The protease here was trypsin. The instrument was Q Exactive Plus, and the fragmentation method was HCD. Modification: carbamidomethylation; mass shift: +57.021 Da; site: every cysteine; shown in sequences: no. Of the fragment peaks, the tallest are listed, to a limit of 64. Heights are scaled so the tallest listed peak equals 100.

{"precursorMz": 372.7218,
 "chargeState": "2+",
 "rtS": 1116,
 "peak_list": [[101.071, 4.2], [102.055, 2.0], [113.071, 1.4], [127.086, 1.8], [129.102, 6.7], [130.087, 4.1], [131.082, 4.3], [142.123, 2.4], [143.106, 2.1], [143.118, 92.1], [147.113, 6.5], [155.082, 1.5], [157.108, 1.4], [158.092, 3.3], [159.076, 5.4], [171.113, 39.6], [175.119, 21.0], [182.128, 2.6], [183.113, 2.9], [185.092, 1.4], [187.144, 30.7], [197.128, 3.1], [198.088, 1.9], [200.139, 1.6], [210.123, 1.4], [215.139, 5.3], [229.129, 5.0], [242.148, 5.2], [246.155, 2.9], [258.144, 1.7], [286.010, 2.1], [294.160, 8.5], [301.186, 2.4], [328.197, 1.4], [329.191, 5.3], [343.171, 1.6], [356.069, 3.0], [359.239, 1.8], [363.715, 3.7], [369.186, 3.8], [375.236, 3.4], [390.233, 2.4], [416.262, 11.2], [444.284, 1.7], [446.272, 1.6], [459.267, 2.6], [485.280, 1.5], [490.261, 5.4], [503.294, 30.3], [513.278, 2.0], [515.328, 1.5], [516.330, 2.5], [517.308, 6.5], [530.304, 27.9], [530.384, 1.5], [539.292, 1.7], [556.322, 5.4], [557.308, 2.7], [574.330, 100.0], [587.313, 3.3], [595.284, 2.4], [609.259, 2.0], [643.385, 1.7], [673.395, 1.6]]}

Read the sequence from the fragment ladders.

The 2+ precursor ion, m/z 372.7218, has neutral mass 743.429 Da.

In the y series, reading runs from the C-terminus and begins at water plus a proton (19.018):
y1 175.119: +156.101 = R
y2 246.155: +71.036 = A
y3 359.239: +113.084 = L/I
y4 416.262: +57.023 = G
y5 503.294: +87.032 = S
y6 574.330: +71.036 = A
y7 673.395: +99.065 = V
MH+ - last y ion: 71.04 = A

b ladder, starting at 1.007 for a proton, read from the N-terminus:
b2 171.113: +170.106 = a mass that would fit A + V, or G + L/I
b3 242.148: +71.035 = A

So the match is AVASGLAR, and its mass works out to 743.429 Da. Caveat: nothing in these steps tells L from I.

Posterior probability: 99%
Matched peaks: 131.08 [int(AS-CO)], 143.12 [a2], 157.11 [y1-H2O], 158.09 [y1-NH3], 159.08 [int(AS)], 171.11 [b2], 175.12 [y1], 229.13 [y2-NH3], 242.15 [b3], 246.16 [y2], 258.14 [int(VAS)], 328.20 [y7-H2O^2], 359.24 [y3], 363.72 [parent-H2O^2], 416.26 [y4], 485.28 [y5-H2O], 503.29 [y5], 556.32 [y6-H2O], 557.31 [y6-NH3], 574.33 [y6], 673.40 [y7]